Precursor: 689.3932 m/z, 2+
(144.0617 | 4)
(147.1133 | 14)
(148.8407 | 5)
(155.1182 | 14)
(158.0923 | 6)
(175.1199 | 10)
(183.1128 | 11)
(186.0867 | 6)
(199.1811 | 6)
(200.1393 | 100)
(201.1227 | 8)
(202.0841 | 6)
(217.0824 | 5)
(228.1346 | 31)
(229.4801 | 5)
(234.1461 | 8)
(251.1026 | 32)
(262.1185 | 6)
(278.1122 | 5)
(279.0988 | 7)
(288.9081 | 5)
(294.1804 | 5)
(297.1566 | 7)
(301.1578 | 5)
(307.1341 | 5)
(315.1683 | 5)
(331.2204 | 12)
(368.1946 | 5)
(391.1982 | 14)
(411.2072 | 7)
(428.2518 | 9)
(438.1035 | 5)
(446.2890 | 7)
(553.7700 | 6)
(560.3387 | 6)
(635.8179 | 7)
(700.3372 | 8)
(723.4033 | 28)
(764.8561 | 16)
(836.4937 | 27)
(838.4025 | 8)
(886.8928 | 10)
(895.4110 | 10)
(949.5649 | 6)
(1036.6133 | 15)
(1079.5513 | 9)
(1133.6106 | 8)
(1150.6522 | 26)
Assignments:
y1	147.1133
internal SL-H2O	183.1128
a2	200.1393
internal SL	201.1227
internal NS	202.0841
b2	228.1346
y2	234.1461
internal YN	278.1122
internal INS-H2O	297.1566
internal INS	315.1683
internal IYN	391.1982
internal INSL	428.2518
y4	446.2890
y5	560.3387
y6	723.4033
y7	836.4937
y8	949.5649
y9	1036.6133
y10-NH3	1133.6106
y10	1150.6522
Assignment: NINSLIYNLVSK (0.99)
Modified residues: none | Formula: C62H104N16O19 | Calculated mass: 1376.7664 Da | Share of listed intensity explained: 60% | Bonds covered: 9 of 11 | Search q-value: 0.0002

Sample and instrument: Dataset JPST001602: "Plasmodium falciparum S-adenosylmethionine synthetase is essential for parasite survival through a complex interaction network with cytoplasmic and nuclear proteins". enzyme=trypsin. Ion dissociation was performed by HCD.